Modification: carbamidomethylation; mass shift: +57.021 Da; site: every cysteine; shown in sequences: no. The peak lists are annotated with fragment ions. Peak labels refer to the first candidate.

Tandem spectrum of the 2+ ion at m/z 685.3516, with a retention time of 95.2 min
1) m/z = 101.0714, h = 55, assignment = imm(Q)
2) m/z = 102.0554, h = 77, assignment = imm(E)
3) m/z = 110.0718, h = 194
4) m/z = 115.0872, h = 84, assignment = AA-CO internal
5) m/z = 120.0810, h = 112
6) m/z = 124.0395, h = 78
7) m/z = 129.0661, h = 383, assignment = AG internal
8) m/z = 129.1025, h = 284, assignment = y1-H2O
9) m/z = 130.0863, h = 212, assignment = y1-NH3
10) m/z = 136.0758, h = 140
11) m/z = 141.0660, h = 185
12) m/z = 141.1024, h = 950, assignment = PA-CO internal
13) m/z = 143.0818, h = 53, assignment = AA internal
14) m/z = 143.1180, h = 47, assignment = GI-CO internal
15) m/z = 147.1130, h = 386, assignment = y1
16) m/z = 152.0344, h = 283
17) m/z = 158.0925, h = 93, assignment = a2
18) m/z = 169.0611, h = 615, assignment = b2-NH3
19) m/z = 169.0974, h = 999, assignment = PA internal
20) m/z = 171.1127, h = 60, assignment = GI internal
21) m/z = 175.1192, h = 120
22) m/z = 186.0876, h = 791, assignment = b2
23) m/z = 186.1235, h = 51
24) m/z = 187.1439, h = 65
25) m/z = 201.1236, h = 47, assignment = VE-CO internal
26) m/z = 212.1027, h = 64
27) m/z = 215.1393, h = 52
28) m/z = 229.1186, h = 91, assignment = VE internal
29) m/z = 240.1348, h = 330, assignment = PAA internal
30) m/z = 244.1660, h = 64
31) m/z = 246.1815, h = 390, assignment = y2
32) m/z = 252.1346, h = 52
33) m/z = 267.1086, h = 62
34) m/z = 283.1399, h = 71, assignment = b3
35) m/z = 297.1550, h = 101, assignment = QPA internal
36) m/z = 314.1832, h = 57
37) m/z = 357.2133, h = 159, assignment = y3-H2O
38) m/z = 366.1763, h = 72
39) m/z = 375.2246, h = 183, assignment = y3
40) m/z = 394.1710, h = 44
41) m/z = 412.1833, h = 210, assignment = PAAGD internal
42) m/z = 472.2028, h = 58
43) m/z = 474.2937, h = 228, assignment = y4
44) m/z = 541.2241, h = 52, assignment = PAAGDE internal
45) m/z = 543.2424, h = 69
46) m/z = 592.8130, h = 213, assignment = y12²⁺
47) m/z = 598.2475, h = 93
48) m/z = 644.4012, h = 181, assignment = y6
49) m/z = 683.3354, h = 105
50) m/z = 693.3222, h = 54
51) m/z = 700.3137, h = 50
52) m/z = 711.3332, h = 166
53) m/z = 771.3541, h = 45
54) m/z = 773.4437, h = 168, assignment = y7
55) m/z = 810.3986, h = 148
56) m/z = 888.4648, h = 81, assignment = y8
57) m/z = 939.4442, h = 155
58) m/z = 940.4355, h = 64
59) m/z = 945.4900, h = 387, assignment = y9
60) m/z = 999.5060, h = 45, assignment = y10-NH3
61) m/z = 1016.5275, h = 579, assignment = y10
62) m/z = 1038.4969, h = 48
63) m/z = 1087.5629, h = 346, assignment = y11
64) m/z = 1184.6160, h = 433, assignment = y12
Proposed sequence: GQPAAGDEGIVEVK
P(correct): 99%
PTMs: none
Chemical formula: C58H96N16O22
Calculated mass: 1368.6885 Da
Precursor error: +0.1 ppm
Intensity explained: 77%
Protein's organism: Bordetella bronchiseptica
Observed mass: 1368.689 Da
Stretches of unproven order: G1-Q2, G9-I10

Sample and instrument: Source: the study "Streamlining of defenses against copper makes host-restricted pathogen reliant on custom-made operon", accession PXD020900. Taxonomy: Bordetella bronchiseptica. Sample details: material: cells; medium: Stainer-Scholte medium. Protease for the digest: trypsin. What were the spectra measured on? Q Exactive.